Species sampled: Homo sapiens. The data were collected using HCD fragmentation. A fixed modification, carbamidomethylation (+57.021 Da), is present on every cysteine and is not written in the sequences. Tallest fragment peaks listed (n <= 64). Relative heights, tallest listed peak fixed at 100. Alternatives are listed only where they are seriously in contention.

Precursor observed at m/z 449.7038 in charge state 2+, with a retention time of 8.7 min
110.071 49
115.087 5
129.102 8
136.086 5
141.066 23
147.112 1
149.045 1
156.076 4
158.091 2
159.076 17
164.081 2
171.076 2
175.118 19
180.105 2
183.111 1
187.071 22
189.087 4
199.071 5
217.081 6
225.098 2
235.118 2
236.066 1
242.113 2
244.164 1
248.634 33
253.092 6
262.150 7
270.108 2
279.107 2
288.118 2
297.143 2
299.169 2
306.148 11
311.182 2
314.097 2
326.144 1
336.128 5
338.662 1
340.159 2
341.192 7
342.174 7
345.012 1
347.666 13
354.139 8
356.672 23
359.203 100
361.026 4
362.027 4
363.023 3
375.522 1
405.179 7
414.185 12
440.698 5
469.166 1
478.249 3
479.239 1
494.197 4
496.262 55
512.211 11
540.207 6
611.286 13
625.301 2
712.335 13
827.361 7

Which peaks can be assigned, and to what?
110.07 → Imm-H
158.09 → y1-NH3
159.08 → a2
175.12 → y1
187.07 → b2
189.09 → DT-CO internal
199.07 → DT-H2O internal
217.08 → DT internal
225.10 → DH-CO internal
235.12 → HP internal
248.63 → y4^2
253.09 → DH internal
262.15 → y2
270.11 → b3-H2O
288.12 → b3
297.14 → y5-H2O^2
306.15 → y5^2
336.13 → TDH-H2O internal
341.19 → y3-H2O
342.17 → y3-NH3
347.67 → y6-H2O^2
354.14 → TDH internal
356.67 → y6^2
359.20 → y3
405.18 → y7-H2O^2
414.19 → y7^2
440.70 → precursor-H2O^2
469.17 → DTDH internal
478.25 → y4-H2O
479.24 → y4-NH3
496.26 → y4
512.21 → a5
540.21 → b5
611.29 → y5
712.34 → y6
827.36 → y7

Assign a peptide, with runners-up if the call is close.
* ADTDHPSR	0.99

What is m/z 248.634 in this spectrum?
m/z: 248.634 | Ion: y4^2 | Description: the last 4 residues (HPSR), charge 2+

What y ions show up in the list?
y1, y2, y3, y4, y5, y6 and y7.

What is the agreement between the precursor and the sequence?
Calculated m/z 449.7043 implies an error of -1.1 ppm.

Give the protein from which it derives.
Serine/threonine-protein kinase PAK 4 (PAK4, O96013), residues 211 to 218.